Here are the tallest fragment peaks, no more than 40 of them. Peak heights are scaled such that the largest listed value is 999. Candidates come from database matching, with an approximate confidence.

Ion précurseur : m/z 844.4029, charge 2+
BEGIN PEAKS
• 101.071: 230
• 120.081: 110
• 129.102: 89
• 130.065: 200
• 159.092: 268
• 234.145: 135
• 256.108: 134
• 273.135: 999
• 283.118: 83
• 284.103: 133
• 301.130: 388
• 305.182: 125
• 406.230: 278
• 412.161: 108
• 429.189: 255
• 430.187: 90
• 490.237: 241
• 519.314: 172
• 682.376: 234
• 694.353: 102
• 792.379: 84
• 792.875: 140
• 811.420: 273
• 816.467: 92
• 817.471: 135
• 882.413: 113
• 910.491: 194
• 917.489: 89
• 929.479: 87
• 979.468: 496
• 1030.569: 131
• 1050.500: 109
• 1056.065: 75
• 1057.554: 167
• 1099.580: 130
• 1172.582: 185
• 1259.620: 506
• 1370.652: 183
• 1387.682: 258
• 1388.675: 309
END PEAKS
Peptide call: NWQSDFVEYLTASK 99%
Elemental formula: C77H110N18O25; Monoisotopic mass: 1686.7890 Da; Precursor mass error: +1.4 ppm; Share of listed intensity explained: 70%; Bonds covered: 11 of 13; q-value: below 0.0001; From protein: Histidyl-tRNA synthetase (Celly_0307, F0RHN3); Protein positions: 109-122
Ion assignments:
234.145  y2
305.182  y3
406.230  y4
519.314  y5
682.376  y6
811.420  y7
910.491  y8
1057.554  y9
1172.582  y10
1259.620  y11
1387.682  y12
301.130  b2
429.189  b3
129.102  y1-18
1370.652  y12-17
283.118  b2-18
284.103  b2-17
412.161  b3-17
273.135  a2
101.071  Imm-Q
120.081  Imm-F
159.092  Imm-W
1388.675  y12+i
Looks chimeric with: SSIRAPFTGIIDDVIKEQGTVVAPGMGSEVFR (4+, m/z 844.95): y6 694.353, y8 882.413, b9 917.489, y9 979.468, b10 1030.569, y10 1050.500

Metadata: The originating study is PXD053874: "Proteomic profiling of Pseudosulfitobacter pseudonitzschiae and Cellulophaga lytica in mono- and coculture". Organisms in this study: Cellulophaga lytica and Pseudosulfitobacter pseudonitzschiae. Sample conditions: material: cells from agar colonies; medium: RMAR agar (1.2% agar). Protease used: trypsin. Which instrument and fragmentation? Orbitrap Exploris 480 and HCD.